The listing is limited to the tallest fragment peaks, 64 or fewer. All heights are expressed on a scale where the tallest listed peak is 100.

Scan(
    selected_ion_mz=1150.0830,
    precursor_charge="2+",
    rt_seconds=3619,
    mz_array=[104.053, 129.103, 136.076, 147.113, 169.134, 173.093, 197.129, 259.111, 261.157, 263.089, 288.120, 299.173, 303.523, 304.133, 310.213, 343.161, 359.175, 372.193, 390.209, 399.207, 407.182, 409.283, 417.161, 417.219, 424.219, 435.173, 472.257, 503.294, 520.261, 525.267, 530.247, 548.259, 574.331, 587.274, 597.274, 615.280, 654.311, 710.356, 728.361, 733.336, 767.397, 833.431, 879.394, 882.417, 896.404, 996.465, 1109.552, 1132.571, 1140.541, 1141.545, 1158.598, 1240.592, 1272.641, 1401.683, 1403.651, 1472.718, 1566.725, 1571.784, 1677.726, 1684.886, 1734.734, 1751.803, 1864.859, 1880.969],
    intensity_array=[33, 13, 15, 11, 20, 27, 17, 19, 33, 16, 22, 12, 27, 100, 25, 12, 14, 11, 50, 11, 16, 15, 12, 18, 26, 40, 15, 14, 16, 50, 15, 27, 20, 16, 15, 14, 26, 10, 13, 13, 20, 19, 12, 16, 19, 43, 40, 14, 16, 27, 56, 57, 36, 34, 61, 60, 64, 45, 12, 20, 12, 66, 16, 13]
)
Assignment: ETGMPVLVAENPLDC(cam)VAIGTGR [possible]; or ETGMPVIVAENPLDC(cam)VAIGTGR [possible]
The sequence fits with Ile and with Leu.
Measured neutral mass: 2298.151 Da
Peaks accounted for for the first candidate: 104.053 = imm M, 288.120 = b_3, 310.213 = internal-PVL, 372.193 = y_4-H2O, 390.209 = y_4, 409.283 = internal-PVLV, 503.294 = y_5, 574.331 = y_6, 597.274 = b_6-H2O, 615.280 = b_6, 710.356 = b_7-H2O, 728.361 = b_7, 833.431 = y_8, 1141.545 = b_11, 1158.598 = y_11, 1272.641 = y_12, 1401.683 = y_13, 1472.718 = y_14, 1571.784 = y_15, 1684.886 = y_16, 1880.969 = y_18

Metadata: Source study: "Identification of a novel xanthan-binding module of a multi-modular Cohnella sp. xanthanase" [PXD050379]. Sample species: Cohnella sp. Recorded for this sample: strain: 56 VKM B-36720; genome: JAZDQE000000000; material: culture supernatant (secretome); extract: in-gel tryptic digest. Digested with trypsin. Which instrument and fragmentation? Q Exactive HF and HCD.